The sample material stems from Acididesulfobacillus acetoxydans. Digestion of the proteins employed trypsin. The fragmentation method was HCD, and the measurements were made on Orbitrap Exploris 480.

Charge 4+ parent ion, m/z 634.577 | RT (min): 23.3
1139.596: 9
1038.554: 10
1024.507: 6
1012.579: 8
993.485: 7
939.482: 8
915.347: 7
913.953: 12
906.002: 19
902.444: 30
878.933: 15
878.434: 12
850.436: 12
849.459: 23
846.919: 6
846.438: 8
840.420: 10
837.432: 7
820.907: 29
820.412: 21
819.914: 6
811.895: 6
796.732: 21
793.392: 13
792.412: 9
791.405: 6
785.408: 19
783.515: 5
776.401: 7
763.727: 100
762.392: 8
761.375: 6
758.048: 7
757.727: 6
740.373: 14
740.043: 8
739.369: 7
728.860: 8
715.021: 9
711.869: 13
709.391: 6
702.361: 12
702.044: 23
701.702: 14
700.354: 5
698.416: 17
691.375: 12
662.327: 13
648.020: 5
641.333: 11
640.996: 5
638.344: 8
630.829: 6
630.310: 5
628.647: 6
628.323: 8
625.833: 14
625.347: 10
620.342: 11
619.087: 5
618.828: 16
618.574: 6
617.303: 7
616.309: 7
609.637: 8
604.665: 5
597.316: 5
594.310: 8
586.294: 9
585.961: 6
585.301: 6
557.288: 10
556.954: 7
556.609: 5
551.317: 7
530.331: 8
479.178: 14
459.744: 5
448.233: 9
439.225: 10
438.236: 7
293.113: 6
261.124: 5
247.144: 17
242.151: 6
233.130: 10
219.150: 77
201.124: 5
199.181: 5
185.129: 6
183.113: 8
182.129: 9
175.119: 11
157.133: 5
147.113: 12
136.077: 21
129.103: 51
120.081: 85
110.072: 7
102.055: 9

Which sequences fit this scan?
FVADYEIKFGESHGEKPAPTGKK
Posterior probability: 0.90

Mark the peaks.
y1 = 147.11, y5 = 530.33, y6^3+ = 201.12, y7 = 698.42, y10 = 1012.58, y12^2+ = 618.83, y14^2+ = 711.87, y15^2+ = 785.41, y16^2+ = 849.46, y17^2+ = 906.00, y19^3+ = 701.70, y20^3+ = 740.04, y21^3+ = 763.73, y22^3+ = 796.73, b2 = 247.14, b9^2+ = 557.29, y1-18 = 129.10, y15-18^2+ = 776.40, a2 = 219.15, p-17^4+ = 630.31, YE internal = 293.11, ADYE internal = 479.18, immonium E = 102.06, immonium H = 110.07, immonium F = 120.08, immonium Y = 136.08, y20^3+ isotope = 740.37

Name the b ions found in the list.
b2 and b9.

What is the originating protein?
Ferredoxin-NADP+ reductase (DEACI_2509, A0A8S0VXP4), residues 119 to 141.

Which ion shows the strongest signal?
The identity of the m/z 763.727 peak is y21^3+: the last 21 residues (ADYEIKFGESHGEKPAPTGKK), charge 3+.

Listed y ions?
y1, y5, y6, y7, y10, y12, y14, y15, y16, y17, y19, y20, y21 and y22.